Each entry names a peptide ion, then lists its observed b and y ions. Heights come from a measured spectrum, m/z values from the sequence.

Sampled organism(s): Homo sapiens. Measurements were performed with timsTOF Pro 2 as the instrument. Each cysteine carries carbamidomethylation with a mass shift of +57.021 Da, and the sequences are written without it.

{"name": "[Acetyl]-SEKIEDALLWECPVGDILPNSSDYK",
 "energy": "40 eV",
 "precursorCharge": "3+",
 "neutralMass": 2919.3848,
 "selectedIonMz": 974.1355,
 "peaks": [[315.161,736,"b5++"],[387.187,417,"b3"],[629.314,384,"b5"],[928.462,680,"b8"],[1053.514,384,"y18++"],[1146.546,999,"y20++"],[1267.610,538,"y22++"],[1331.657,834,"y23++"]]}

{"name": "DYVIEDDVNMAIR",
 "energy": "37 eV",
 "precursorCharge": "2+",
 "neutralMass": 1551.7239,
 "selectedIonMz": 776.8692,
 "peaks": [[279.098,795,"b2"],[359.240,627,"y3"],[378.166,678,"b3"],[491.250,489,"b4"],[604.324,737,"y5"],[620.293,299,"b5"],[703.392,510,"y6"],[818.419,430,"y7"],[850.346,416,"b7"],[933.446,999,"y8"],[949.415,262,"b8"],[1062.488,262,"y9"],[1063.458,379,"b9"],[1175.573,401,"y10"]]}

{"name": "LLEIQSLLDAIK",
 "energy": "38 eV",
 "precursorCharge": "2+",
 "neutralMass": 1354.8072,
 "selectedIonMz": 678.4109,
 "peaks": [[356.218,999,"b3"],[446.261,943,"y4"],[672.429,537,"y6"],[759.461,777,"y7"],[887.520,629,"y8"],[1000.604,666,"y9"],[1129.646,166,"y10"]]}

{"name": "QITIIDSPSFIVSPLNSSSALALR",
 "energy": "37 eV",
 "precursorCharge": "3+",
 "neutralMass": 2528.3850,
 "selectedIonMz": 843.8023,
 "peaks": [[242.150,311,"b2"],[343.198,197,"b3"],[359.240,322,"y3"],[456.282,235,"b4"],[543.361,175,"y5"],[564.822,508,"y11++"],[569.366,279,"b5"],[608.338,704,"y12++"],[630.393,240,"y6"],[657.872,284,"y13++"],[684.393,328,"b6"],[714.414,431,"y14++"],[717.425,502,"y7"],[771.425,142,"b7"],[804.457,732,"y8"],[879.991,235,"y17++"],[918.500,246,"y9"],[923.507,344,"y18++"],[955.509,104,"b9"],[981.021,251,"y19++"],[1031.584,273,"y10"],[1037.563,846,"y20++"],[1102.578,573,"b10"],[1128.637,502,"y11"],[1144.628,251,"y22++"],[1215.662,628,"b11"],[1215.669,999,"y12"],[1314.730,109,"b12"],[1314.738,355,"y13"],[1401.762,120,"b13"]]}

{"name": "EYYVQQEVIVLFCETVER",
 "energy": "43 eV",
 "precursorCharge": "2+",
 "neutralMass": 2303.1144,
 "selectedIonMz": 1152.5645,
 "peaks": [[456.177,579,"b3"],[1039.473,304,"b8"],[1053.503,405,"y8"],[1152.557,999,"b9"],[1152.572,319,"y9"]]}

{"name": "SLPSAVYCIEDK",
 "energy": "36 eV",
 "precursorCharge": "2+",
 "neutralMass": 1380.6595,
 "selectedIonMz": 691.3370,
 "peaks": [[391.182,753,"y3"],[504.266,796,"y4"],[664.297,941,"y5"],[827.360,709,"y6"],[926.429,999,"y7"],[997.466,536,"y8"],[1084.498,622,"y9"],[1120.534,145,"b10"],[1181.551,854,"y10"]]}

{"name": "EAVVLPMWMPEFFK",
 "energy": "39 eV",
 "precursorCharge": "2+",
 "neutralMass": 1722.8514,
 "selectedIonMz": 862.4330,
 "peaks": [[300.155,999,"b3"],[399.224,901,"b4"],[441.250,380,"y3"],[512.308,749,"b5"],[667.345,727,"y5"],[798.385,489,"y6"],[984.465,749,"y7"],[1115.505,98,"y8"],[1212.558,467,"y9"],[1325.642,923,"y10"]]}

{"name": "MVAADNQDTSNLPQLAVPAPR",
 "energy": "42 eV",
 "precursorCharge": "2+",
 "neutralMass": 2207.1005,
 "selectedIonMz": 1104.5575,
 "peaks": [[272.172,348,"y2"],[302.153,825,"b3"],[343.209,495,"y3"],[440.262,999,"y4"],[488.217,678,"b5"],[539.330,568,"y5"],[610.367,449,"y6"],[730.319,632,"b7"],[845.346,513,"b8"],[851.510,202,"y8"],[948.562,605,"y9"],[1147.468,348,"b11"],[1175.690,101,"y11"],[1260.552,449,"b12"],[1363.769,513,"y13"],[1478.796,220,"y14"],[1669.785,358,"b16"]]}

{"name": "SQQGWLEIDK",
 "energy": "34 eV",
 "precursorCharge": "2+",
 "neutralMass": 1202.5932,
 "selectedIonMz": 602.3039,
 "peaks": [[262.140,999,"y2"],[375.224,118,"y3"],[504.266,870,"y4"],[617.350,591,"y5"],[803.430,118,"y6"],[860.451,462,"y7"],[988.510,226,"y8"]]}